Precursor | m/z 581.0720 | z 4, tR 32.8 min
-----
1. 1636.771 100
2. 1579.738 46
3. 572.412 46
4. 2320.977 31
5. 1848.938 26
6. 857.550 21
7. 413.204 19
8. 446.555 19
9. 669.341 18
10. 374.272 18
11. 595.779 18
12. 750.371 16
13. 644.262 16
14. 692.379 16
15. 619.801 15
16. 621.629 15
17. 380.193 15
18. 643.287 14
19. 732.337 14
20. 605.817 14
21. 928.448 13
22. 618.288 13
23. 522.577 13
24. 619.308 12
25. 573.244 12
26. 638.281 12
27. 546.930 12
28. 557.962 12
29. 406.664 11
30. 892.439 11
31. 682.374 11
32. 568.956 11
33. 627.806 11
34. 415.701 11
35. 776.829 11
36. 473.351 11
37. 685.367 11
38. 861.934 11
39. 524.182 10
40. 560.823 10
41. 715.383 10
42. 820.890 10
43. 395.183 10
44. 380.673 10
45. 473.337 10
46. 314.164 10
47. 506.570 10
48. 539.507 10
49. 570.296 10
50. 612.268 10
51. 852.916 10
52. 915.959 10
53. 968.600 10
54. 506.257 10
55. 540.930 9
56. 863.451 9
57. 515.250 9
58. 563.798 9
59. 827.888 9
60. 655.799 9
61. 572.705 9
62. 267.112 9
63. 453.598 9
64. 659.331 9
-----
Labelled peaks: 374.272 = y3, 473.351 = y4, 572.412 = y5, 857.550 = y8, 928.448 = b8, 515.250 = b9 2+, 619.308 = b11 2+, 413.204 = b11 3+, 1579.738 = b14, 1636.771 = b15, 1848.938 = b17, 506.257 = b9-H2O 2+, 915.959 = b17-H2O 2+
Proposed sequence: HLKDGDYVTHAVQDGIVVVKK
Reliability: 90%
Mods: none; Calculated monoisotopic mass: 2320.2539 Da; Bonds covered: 9 of 20; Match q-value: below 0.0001; Neutral mass: 2320.259 Da; Stretches of unproven order: H1-V8, H10-A11, V12-Q13, V19-K21

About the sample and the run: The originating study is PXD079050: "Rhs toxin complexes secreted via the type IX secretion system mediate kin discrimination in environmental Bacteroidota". Origin (species): Chryseobacterium nematophagum. Sample details: material: culture supernatant (secreted proteins); time: overnight culture; extract: TCA precipitation. Protein digestion was performed with trypsin. Run on timsTOF HT.